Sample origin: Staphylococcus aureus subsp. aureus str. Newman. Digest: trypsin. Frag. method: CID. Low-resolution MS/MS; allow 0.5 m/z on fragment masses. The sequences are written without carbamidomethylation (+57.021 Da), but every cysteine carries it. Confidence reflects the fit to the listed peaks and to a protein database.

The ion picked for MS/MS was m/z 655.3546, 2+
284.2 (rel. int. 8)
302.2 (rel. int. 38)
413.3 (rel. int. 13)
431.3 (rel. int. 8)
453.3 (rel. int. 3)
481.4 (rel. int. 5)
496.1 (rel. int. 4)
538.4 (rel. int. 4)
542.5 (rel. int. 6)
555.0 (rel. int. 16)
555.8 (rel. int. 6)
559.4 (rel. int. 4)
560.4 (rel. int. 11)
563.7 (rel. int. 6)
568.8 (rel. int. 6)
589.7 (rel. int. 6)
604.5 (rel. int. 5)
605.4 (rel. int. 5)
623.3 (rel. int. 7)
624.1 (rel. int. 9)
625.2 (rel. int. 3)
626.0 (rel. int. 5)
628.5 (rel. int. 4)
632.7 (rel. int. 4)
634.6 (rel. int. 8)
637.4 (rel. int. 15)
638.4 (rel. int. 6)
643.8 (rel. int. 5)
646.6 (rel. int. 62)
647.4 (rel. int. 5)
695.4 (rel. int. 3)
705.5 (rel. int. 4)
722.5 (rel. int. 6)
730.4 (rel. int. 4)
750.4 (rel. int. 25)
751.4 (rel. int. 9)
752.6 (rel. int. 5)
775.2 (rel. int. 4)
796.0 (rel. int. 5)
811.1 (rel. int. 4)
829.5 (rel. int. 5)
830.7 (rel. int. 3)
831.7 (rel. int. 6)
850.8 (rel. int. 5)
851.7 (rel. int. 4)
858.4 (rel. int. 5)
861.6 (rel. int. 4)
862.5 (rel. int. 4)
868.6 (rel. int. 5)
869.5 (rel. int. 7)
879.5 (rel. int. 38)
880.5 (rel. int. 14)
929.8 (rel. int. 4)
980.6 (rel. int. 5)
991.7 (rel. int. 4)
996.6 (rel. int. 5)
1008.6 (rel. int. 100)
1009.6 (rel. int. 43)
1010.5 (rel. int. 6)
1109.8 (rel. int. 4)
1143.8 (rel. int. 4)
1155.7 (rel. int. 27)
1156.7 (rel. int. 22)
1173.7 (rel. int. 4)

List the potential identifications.
  R[+10.0083]WQGLVEEFK[+8.0142], confident

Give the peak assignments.
302.2 = y2 | 413.3 = y3-H2O | 431.3 = y3 | 453.3 = a3 | 481.4 = b3 | 538.4 = b4 | 560.4 = y4 | 646.6 = precursor-H2O(2+) | 722.5 = a6 | 750.4 = b6 | 751.4 = b6 M+1 | 829.5 = y7 | 879.5 = b7 | 880.5 = b7 M+1 | 1008.6 = b8 | 1009.6 = b8 M+1 | 1155.7 = b9 | 1156.7 = b9 M+1

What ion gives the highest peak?
At m/z 1008.6: b8, corresponding to the first 8 residues (RWQGLVEE), charge 1+.